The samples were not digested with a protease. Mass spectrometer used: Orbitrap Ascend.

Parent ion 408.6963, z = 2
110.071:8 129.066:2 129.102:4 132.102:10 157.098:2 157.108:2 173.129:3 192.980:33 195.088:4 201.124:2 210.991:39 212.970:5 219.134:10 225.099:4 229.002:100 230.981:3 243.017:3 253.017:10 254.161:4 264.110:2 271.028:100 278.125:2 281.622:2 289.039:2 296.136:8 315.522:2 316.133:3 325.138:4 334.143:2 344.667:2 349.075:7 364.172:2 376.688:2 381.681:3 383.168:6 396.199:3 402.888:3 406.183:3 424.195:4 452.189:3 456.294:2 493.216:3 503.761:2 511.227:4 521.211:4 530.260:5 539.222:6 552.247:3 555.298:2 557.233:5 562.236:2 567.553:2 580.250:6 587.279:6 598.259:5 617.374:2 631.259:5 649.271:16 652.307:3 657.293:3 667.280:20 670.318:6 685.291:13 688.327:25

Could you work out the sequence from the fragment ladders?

The 2+ precursor at m/z 408.6963 corresponds to a neutral mass of 815.378 Da.

The y series goes from the C-terminus, and its starting value is water plus a proton (19.018):
y1 132.102: +113.084 = L/I
y2 219.134: +87.032 = S
y? 530.260: +311.126 = residues not identified by this step
y? 587.279: +57.019 = G
y? 688.327: +101.048 = T
The whole peptide (MH+) lies 128.06 above the last y ion, matching a gap consistent with Q, or A + G

From a start of one proton (1.007), the b ions read from the N-terminal end:
b? 129.066: +128.059 = a gap consistent with Q, or A + G
b? 424.195: +295.129 = residues not identified by this step
b? 511.227: +87.032 = S
b? 598.259: +87.032 = S
b? 685.291: +87.032 = S
Step from the last b ion to MH+ less water: 113.08 = L/I

Across the two ladders, b 424.195 to the complement of y 530.260: 137.06 = H

Together the steps give <gap 128.059>TGHSSSL, with each open stretch written as its mass. Each L may be isoleucine.

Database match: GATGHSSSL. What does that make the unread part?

- GA: calculated 128.059, observed 128.059
Total: 815.377 Da calculated, 815.378 Da from the precursor.

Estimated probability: 0.99
Fragment assignments:
110.07 → Imm-H
129.07 → b2
132.10 → y1
201.12 → y2-H2O
219.13 → y2
278.13 → TGH-H2O internal
296.14 → TGH internal
334.14 → b8-H2O 2+
344.67 → y7 2+
383.17 → TGHS internal
396.20 → a5
406.18 → b5-H2O
424.20 → b5
493.22 → b6-H2O
511.23 → b6
530.26 → y5
580.25 → b7-H2O
587.28 → y6
598.26 → b7
657.29 → a8
667.28 → b8-H2O
670.32 → y7-H2O
685.29 → b8
688.33 → y7